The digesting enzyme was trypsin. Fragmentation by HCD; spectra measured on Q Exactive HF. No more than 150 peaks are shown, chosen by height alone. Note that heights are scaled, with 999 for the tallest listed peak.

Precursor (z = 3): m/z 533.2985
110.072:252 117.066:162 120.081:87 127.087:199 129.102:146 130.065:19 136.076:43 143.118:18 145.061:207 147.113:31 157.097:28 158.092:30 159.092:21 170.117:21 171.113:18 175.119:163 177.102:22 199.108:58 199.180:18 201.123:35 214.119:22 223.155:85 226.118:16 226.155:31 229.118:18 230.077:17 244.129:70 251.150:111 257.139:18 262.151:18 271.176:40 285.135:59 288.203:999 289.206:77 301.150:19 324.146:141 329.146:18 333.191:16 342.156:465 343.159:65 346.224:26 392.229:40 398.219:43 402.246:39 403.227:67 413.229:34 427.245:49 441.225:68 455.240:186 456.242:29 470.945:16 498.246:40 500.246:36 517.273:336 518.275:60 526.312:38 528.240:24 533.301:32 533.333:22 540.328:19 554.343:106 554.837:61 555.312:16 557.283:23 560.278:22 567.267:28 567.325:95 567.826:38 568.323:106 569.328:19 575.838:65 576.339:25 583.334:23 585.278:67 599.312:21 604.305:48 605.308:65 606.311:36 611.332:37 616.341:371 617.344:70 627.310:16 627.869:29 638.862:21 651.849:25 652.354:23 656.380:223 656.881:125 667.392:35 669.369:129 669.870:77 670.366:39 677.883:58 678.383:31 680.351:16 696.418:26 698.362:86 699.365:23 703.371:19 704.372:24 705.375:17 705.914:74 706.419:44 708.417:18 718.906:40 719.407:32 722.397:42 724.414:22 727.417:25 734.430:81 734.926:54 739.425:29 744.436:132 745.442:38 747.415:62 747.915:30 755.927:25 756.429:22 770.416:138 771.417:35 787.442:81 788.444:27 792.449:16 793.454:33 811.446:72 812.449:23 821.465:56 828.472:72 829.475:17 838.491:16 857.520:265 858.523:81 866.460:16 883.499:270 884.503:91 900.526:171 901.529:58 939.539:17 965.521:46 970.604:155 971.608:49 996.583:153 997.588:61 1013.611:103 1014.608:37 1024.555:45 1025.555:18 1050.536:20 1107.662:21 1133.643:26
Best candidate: SGVGFHILK(carb)VNDLR
Confidence: very likely, 90%
Mods: carbamylation on K9; Molecular formula: C71H116N22O20; Monoisotopic mass: 1596.8736 Da; Mass error: +0.0 ppm; Share of listed intensity explained: 66%; Cleavages seen: 13 of 13; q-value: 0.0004
Explained peaks: Imm-H 110.072, a2 117.066, Imm-F 120.081, internal GV-CO 129.102, b2 145.061, internal GV 157.097, y1-NH3 158.092, y1 175.119, internal DL-CO 201.123, internal VN 214.119, internal HI-CO 223.155, b3-H2O 226.118, internal DL 229.118, internal ND 230.077, b3 244.129, internal HI 251.150, internal FH-CO 257.139, y2-NH3 271.176, internal FH 285.135, y2 288.203, y2 iso1 289.206, b4 301.150, internal VND 329.146, internal GFH 342.156, internal NDL 343.159, internal FHI 398.219, y3 403.227, internal VGFH 441.225, internal GFHI 455.240, internal GFHI iso1 456.242, y4-NH3 500.246, y4 517.273, y4 iso1 518.275, prec+++ 533.301, a6 557.283, b6-H2O 567.267, y9-NH3++ 567.325, y9-NH3++ iso1 567.826, y9++ 575.838, y9++ iso1 576.339, b6 585.278, y5-NH3 599.312, y5 616.341, y5 iso1 617.344, y11-NH3++ 669.369, y11-NH3++ iso1 669.870, a7 670.366, y11++ 677.883, y11++ iso1 678.383, b7-H2O 680.351, b7 698.362, b7 iso1 699.365, y12-NH3++ 718.906, y12-NH3++ iso1 719.407, y12++ 727.417, y13-NH3++ 747.415, y13-NH3++ iso1 747.915, y13++ 755.927, y13++ iso1 756.429, y6-NH3 770.416, y6-NH3 iso1 771.417, y6 787.442, y6 iso1 788.444, b8 811.446, b8 iso1 812.449, y7-NH3 883.499, y7-NH3 iso1 884.503, y7 900.526, y7 iso1 901.529, b9-NH3 965.521, y8-NH3 996.583, y8-NH3 iso1 997.588, y8 1013.611, y8 iso1 1014.608, y9-NH3 1133.643